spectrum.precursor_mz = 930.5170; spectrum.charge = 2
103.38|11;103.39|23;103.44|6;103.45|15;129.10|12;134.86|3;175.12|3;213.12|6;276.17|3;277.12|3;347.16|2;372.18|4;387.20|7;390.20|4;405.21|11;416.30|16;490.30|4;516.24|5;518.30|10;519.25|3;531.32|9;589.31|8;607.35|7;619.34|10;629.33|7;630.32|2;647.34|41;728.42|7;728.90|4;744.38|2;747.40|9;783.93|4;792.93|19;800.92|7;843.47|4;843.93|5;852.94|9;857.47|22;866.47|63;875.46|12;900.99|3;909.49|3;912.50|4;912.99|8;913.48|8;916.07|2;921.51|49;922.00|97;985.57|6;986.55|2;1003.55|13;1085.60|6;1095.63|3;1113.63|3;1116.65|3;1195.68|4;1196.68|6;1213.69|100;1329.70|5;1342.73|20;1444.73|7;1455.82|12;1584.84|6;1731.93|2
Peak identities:
129.10 → y1-H2O+
276.17 → b2+
277.12 → int(FE)
372.18 → int(ELE)
387.20 → b3-H2O+
390.20 → int(FEL)
405.21 → b3+
416.30 → y3+
490.30 → a4+
518.30 → b4+
519.25 → int(FELE)
531.32 → y4+
607.35 → y10++
619.34 → a5+
629.33 → b5-H2O+
647.34 → b5+
728.42 → y12++
744.38 → b6+
747.40 → y6+
783.93 → y13-H2O++
792.93 → y13++
800.92 → b13++
857.47 → b7+
866.47 → y14++
875.46 → y7+
921.51 → precursor-H2O++
922.00 → precursor-NH3++
985.57 → b8+
1003.55 → y8+
1095.63 → b9-H2O+
1113.63 → b9+
1116.65 → y9+
1195.68 → y10-H2O+
1213.69 → y10+
1329.70 → b11+
1342.73 → y11+
1444.73 → b12+
1455.82 → y12+
1584.84 → y13+
1731.93 → y14+
Peptide candidates:
#1 KFELEPIKQSEDRLK (almost certain)
PTMs: none
Precursor error: +2.2 ppm
Intensity explained: 81%
Bonds covered: 12 of 14
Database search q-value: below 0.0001
Source protein: DNA topoisomerase (Amuc_0898, B2UQJ6)
Position in protein: 78-92
Organism: Akkermansia muciniphila
Measured neutral mass: 1859.019 Da
Order not shown by the fragments: S10-E11, L14-K15

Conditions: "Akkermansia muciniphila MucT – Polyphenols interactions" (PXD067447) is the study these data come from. Material from Akkermansia muciniphila ATCC BAA-835 was analysed. Conditions of this sample: strain: MucT (ATCC BAA-835); material: cells; medium: basal medium; treatment: vehicle control; time: 12 h. The proteins underwent trypsin digestion. For these measurements the instrument was Orbitrap Exploris 480 and fragmentation was done by HCD.